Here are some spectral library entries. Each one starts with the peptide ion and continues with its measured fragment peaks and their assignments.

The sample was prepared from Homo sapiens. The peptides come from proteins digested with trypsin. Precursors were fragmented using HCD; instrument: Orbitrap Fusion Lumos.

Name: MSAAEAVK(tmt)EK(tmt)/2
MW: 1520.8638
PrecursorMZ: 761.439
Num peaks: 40
173.149 11
175.119 12
178.328 74
188.160 7
230.170 100 tag ion
272.104 15 b3-H2O
290.118 7 b3
333.427 8
376.276 42 y1
430.193 8
431.792 13
481.328 10
505.320 20 y2
516.846 55 y5(2+)
581.369 24 y6(2+)
616.884 21 y7(2+)
652.404 29 y8(2+)
683.337 14
695.922 38 y9(2+)
705.452 12
708.466 9
731.378 8
752.429 30 p-H2O(2+)
752.887 21
807.532 10
862.576 42 y3
961.646 20 y4
1017.559 27 b8
1032.681 30 y5
1139.448 8
1146.611 27 b9
1161.727 18 y6
1164.609 11
1232.769 10 y7
1292.717 19
1347.706 9
1349.742 15
1363.746 14
1364.749 89
1367.756 70
Probability correct: 99%

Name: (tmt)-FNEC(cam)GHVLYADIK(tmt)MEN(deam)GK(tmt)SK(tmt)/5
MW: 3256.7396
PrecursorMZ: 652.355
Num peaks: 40
110.071 40 imm(H)
136.075 24 imm(Y)
178.319 26
178.339 17
230.170 45 tag ion
376.275 26 y1
439.297 77 y4(2+)
460.758 11
473.723 96
487.721 100 b6(2+)
490.319 20
496.809 12 y5(2+)
523.258 17
537.255 32 b7(2+)
567.808 12
575.018 35 y9(3+)
593.798 15 b8(2+)
612.163 10
612.369 16
612.561 15
620.326 13 b3
625.321 18
637.041 24 y11(3+)
647.899 15
672.368 11
691.394 64 y12(3+)
706.853 16
729.089 95 y13(3+)
762.110 45 y14(3+)
766.734 10
772.429 16
776.416 20
776.663 20
776.915 21
780.355 17 b4
784.462 11
837.375 59 b5
873.487 16
959.029 10
1015.568 21
Probability correct: 95%

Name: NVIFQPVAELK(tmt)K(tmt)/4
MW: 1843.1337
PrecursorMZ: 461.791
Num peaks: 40
110.071 5
120.081 15 imm(F)
136.076 3
141.102 6
165.102 3
169.097 3
169.134 14 internal PV-CO
178.318 3
178.338 3
186.124 35 a2
197.129 4 internal PV
214.119 14 b2
230.170 18 tag ion
233.165 7 internal IF-CO
261.161 4 internal IF
276.134 5 internal FQ
327.203 15 b3
341.018 3
367.272 7 y2(2+)
376.277 13 y1
389.218 4 internal IFQ
423.813 18 y3(2+)
430.288 3
451.628 3
474.272 5 b4
488.334 19 y4(2+)
489.361 3
523.351 6
523.853 100 y5(2+)
573.386 15 y6(2+)
585.300 2 b5-NH3
602.328 4 b5
621.913 32 y7(2+)
677.429 6 y8-NH3(2+)
818.530 3
889.570 11
892.578 8
1085.695 3
1086.687 3
1088.691 3
Probability correct: 99%

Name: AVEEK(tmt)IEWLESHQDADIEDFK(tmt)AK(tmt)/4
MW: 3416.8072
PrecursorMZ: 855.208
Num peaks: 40
110.071 43 imm(H)
143.118 25 a2
159.092 25 imm(W)
178.335 22
230.171 91 tag ion
299.172 52
376.278 46 y1
447.316 36 y2
476.326 95 y4(2+)
620.364 50 internal DFK(tmt)
625.676 28 y12(3+)
654.906 43 y7(2+)
656.345 50
656.844 84
747.937 43 y9(2+)
748.432 44 y9(2+) isotope
786.464 22 b5
797.495 49
798.000 100
805.452 71 y10(2+)
820.558 24
846.496 23
850.963 27 p-NH3(4+)
851.212 31 p-NH3(4+) isotope
860.968 52 y11-NH3(2+)
869.481 81 y11(2+)
889.467 32
938.008 28 y12(2+)
981.526 40 y13(2+)
1028.588 66 b7
1046.052 30 y14(2+)
1087.912 21
1089.658 60
1102.586 23 y15(2+)
1214.651 40
1311.679 51
1312.680 79
1327.758 22 b9
1456.804 24 b10
1552.870 21
Probability correct: 99%